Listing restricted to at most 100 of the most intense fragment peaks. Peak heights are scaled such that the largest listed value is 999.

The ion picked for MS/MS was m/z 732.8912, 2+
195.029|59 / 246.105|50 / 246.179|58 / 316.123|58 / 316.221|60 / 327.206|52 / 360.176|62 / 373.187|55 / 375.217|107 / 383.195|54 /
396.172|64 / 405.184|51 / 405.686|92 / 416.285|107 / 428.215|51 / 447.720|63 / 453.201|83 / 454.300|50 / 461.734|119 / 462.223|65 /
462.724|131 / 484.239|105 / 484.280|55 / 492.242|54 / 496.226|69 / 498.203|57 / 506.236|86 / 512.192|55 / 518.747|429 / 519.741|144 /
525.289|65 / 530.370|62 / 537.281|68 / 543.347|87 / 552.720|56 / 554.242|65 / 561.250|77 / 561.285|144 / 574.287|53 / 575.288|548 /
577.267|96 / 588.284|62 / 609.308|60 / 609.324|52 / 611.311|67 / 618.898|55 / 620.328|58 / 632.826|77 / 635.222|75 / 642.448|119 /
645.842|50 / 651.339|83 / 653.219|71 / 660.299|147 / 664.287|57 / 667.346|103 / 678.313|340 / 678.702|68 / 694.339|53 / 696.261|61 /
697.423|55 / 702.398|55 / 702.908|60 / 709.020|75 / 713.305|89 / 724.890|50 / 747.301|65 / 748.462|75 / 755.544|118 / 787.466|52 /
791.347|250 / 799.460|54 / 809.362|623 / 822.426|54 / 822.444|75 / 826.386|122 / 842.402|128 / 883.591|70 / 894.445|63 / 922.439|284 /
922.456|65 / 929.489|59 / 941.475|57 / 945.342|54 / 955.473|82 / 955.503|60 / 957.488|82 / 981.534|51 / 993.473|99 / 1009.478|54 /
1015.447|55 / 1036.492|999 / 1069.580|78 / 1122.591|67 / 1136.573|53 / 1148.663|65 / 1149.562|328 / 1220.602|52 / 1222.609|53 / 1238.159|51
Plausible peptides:
  GHPDVATMLNILAL, very strong, 99%
Molecular formula: C65H109N17O19S; Error: -8.7 ppm; Matched intensity: 47%; Backbone bonds with an ion: 8 of 13; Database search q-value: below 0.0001; Protein match: Kinesin light chain 4 (KLC4, Q9NSK0); Protein's organism: Homo sapiens; Neutral mass: 1463.768 Da; Stretches of unproven order: G1-V5, L12-A13
Fragment matches:
- y3, 316.221
- b8-H2O^2, 396.172
- b8^2, 405.184
- int LNIL, 454.300
- b9^2, 461.734
- int PDVAT, 484.239
- b5, 506.236
- b10^2, 518.747
- y5, 543.347
- b11^2, 575.288
- b6, 577.267
- b7-H2O, 660.299
- b13^2, 667.346
- b7, 678.313
- y7, 787.466
- b8-H2O, 791.347
- b8, 809.362
- a9, 894.445
- b9, 922.439
- b10, 1036.492
- b11, 1149.562

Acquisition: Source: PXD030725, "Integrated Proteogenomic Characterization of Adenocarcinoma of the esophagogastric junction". Organism(s): Homo sapiens. The sample: material: esophagogastric junction tissue. Proteolysis: trypsin. The peptides were measured on autoflex.